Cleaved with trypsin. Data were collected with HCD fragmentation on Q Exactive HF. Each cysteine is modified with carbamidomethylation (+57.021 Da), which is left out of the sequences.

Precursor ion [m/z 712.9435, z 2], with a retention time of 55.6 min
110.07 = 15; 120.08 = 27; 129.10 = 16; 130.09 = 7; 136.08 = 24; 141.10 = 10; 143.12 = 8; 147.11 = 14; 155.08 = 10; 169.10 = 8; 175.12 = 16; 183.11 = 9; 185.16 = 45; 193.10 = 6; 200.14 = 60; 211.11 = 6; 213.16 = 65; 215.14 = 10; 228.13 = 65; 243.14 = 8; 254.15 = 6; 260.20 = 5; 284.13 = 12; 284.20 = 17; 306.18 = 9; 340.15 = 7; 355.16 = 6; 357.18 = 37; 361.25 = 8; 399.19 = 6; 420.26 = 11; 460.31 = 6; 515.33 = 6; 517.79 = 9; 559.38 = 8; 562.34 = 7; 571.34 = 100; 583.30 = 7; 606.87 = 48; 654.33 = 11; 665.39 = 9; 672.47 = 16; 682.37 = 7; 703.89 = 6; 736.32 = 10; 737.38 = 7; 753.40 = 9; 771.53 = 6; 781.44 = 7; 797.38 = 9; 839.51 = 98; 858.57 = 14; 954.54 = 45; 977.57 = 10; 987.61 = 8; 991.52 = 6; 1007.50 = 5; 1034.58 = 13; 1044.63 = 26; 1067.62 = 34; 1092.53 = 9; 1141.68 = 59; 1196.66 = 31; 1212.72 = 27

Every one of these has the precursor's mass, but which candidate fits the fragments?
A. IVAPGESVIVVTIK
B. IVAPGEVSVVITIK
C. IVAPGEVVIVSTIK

A, namely IVAPGESVIVVTIK.

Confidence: very strong
Peak assignments: 571.34 (y_11++), 213.16 (b_2+), 1141.68 (y_11+), 606.87 (y_12++), 185.16 (a_2+), 1212.72 (y_12+), 1044.63 (y_10+), 284.20 (b_3+), 129.10 (y_1-H2O+), 672.47 (y_6+), 147.11 (y_1+), 858.57 (y_8+), 284.13 (internal PGE), 420.26 (b_5-H2O+), 141.10 (internal AP-CO), 215.14 (internal TI), 155.08 (internal PG), 559.38 (y_5+), 361.25 (y_3+), 987.61 (y_9+), 169.10 (internal AP), 130.09 (y_1-NH3+), 562.34 (y_11-H2O++), 771.53 (y_7+), 460.31 (y_4+), 355.16 (internal APGE), 260.20 (y_2+)